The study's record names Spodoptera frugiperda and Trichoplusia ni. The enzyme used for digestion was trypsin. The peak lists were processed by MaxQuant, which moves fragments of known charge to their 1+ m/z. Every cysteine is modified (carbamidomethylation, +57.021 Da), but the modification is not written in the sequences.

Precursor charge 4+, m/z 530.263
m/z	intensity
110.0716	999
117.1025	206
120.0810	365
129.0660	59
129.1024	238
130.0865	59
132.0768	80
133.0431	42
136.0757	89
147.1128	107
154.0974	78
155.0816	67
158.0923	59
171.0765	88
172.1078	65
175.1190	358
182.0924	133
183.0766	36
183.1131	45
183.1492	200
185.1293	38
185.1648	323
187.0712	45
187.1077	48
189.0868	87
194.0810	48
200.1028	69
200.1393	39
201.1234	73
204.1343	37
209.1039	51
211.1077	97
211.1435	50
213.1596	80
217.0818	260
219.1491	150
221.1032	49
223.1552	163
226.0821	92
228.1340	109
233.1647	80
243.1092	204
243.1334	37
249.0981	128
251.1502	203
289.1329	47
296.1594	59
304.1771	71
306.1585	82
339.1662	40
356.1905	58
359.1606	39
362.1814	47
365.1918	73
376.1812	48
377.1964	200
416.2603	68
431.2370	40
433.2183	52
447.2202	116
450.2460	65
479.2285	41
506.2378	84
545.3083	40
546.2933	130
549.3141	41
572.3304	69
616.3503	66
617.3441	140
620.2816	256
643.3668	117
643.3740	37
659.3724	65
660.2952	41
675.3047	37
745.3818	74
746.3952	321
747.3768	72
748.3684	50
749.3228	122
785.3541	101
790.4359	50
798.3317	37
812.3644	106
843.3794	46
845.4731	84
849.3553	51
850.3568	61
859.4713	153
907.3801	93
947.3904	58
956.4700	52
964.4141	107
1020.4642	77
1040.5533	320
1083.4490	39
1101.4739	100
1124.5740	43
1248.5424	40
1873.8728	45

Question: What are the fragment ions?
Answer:
ion	m/z
y1	175.1190
y2	306.1585
y3	377.1964
y4	506.2378
y5	620.2816
y6	749.3228
y8	964.4141
y9	1101.4739
y10	1248.5424
y11++	660.2952
b2	228.1340
b3	365.1918
b5	549.3141
y1-NH3	158.0923
y2-NH3	289.1329
y8-NH3	947.3904
y14-NH3++	812.3644
y16-NH3	1873.8728
b2-NH3	211.1077
a2	200.1393
int QHLA	450.2460
H immonium	110.0716
F immonium	120.0810

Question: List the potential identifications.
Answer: VQHLALHAFHNTENEAMR (prob. 99%)

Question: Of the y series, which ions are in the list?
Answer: y1, y2, y3, y4, y5, y6, y8, y9, y10 and y11.

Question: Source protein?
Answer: RNA polymerase-associated protein CTR9 homolog (LOC118276253, A0A9R0DES7, Spodoptera frugiperda), residues 285 to 302 (not unique: other genes encoding it, 2).

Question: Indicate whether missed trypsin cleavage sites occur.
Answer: It has none.